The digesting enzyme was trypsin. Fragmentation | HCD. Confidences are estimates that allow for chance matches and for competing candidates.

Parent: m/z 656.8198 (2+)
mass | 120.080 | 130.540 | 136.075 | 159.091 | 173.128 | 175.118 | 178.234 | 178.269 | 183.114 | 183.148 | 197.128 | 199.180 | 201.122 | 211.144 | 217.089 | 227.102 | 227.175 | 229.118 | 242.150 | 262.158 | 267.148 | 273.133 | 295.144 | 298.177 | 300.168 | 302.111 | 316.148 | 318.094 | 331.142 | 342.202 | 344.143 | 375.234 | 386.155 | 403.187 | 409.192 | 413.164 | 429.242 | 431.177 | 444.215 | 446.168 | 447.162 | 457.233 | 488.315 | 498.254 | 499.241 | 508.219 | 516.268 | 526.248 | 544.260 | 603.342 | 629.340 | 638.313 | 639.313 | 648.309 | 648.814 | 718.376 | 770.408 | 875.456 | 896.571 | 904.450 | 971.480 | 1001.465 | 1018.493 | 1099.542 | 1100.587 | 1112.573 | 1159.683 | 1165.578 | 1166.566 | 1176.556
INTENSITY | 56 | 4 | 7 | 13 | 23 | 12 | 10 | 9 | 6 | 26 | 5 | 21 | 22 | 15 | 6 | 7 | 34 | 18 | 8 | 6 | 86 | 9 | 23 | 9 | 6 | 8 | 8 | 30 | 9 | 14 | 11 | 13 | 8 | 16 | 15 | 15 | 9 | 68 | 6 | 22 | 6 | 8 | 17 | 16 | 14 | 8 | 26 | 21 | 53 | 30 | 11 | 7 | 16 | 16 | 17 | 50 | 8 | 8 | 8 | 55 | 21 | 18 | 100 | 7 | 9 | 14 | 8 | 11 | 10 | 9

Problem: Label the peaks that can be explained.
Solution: y1 (175.12) | y3 (375.23) | y4 (488.32) | y5 (603.34) | y6 (718.38) | y7 (904.45) | y8 (1018.49) | y9 (1165.58) | b2 (295.14) | b3 (409.19) | y7-NH3^2+ (444.22) | y8-NH3 (1001.47) | a2 (267.15) | parent-NH3^2+ (648.31) | internal-IS-CO (173.13) | internal-IS-H2O (183.11) | internal-II-CO (199.18) | internal-IS (201.12) | internal-II (227.18) | internal-DI (229.12) | internal-WD (302.11) | internal-DII (342.20) | internal-DDI (344.14) | imm(F) (120.08) | imm(W) (159.09) | parent-NH3^2+ 13C (648.81)

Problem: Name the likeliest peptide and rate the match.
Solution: FFNWDDIISR
Confidence in the match: confident
Other possibilities: none in contention

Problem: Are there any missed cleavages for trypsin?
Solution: Zero.

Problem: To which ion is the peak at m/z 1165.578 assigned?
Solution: m/z 1165.578 is y9: the last 9 residues (FNWDDIISR), charge 1+.

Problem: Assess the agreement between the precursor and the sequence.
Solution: +0.2 ppm, based on a calculated m/z of 656.8197.